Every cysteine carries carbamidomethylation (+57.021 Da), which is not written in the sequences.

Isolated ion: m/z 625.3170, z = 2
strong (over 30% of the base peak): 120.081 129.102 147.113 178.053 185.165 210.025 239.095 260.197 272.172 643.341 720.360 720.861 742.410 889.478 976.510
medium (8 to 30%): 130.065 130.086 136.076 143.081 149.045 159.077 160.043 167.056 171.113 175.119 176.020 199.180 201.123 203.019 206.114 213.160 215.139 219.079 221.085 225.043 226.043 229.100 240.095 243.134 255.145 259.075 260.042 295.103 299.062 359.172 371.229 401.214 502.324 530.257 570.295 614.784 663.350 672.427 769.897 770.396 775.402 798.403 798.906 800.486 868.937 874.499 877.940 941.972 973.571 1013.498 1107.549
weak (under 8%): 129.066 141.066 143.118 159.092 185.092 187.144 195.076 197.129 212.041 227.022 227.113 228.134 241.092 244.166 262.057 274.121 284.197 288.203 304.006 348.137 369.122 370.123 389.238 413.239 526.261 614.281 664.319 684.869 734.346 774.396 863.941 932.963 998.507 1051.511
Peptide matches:
1. AAMSFVLEEPR (confidence 99%)
Modifications: none
Calculated monoisotopic mass: 1248.6173 Da
Explained intensity: 23%
From protein: NACHT, LRR and PYD domains-containing protein 13 (NLRP13, Q86W25)
Protein's organism: Homo sapiens
Termini: one end was not made by the enzyme
Order taken from the database: none
Marked peaks: 175.119 [y1] | 272.172 [y2] | 401.214 [y3] | 530.257 [y4] | 643.341 [y5] | 742.410 [y6] | 889.478 [y7] | 976.510 [y8] | 1107.549 [y9] | 143.081 [b2] | 274.121 [b3] | 255.145 [y2-NH3] | 120.081 [F immonium]

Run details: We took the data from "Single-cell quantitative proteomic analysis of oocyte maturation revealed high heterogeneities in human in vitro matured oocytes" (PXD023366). The biological source of the sample is Homo sapiens. Sample details: material: oocyte (single cell); time: germinal vesicle stage; treatment: none (immature). The protease here was trypsin. Instrument = Q Exactive HF; fragmentation = HCD.